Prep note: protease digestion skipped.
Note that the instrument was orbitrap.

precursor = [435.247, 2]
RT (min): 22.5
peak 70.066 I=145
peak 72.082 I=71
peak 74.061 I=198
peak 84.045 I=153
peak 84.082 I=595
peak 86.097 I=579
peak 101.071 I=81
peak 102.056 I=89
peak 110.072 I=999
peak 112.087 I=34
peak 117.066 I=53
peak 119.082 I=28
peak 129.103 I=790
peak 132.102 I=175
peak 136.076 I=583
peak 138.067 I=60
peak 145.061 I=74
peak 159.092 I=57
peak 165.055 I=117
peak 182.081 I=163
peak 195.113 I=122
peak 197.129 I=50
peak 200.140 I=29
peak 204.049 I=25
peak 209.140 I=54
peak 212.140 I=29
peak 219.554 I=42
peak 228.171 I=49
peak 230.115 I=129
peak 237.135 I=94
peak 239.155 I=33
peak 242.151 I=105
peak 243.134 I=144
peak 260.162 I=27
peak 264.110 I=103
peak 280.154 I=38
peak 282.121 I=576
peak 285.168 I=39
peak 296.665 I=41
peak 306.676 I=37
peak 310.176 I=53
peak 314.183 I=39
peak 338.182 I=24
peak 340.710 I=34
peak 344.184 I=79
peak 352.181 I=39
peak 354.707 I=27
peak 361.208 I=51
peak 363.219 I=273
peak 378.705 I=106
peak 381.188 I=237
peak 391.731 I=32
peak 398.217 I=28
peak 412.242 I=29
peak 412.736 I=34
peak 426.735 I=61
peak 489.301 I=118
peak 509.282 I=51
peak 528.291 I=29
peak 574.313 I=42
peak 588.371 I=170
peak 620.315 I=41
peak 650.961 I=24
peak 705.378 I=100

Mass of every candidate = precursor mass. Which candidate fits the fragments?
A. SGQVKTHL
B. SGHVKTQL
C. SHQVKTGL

Choice B (SGHVKTQL).

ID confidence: very strong, 99%
Interpreted peaks: 110.072 imm. H, 84.082 imm. K-NH3, 86.097 imm. L/I, 282.121 b3, 363.219 y6 2+, 381.188 b4, 74.061 imm. T, 132.102 y1, 588.371 y5, 84.045 imm. Q-NH3, 243.134 y2-NH3, 230.115 int. TQ, 489.301 y4, 242.151 y2-H2O, 264.110 b3-H2O, 237.135 int. HV, 101.071 imm. Q, 344.184 y3-NH3, 145.061 b2, 72.082 imm. V, 426.735 precursor-NH3 2+, 209.140 int. HV-CO, 117.066 a2, 361.208 y3, 509.282 b5, 228.171 int. VK, 296.665 b6-H2O 2+, 391.731 y7 2+, 260.162 y2, 354.707 y6-NH3 2+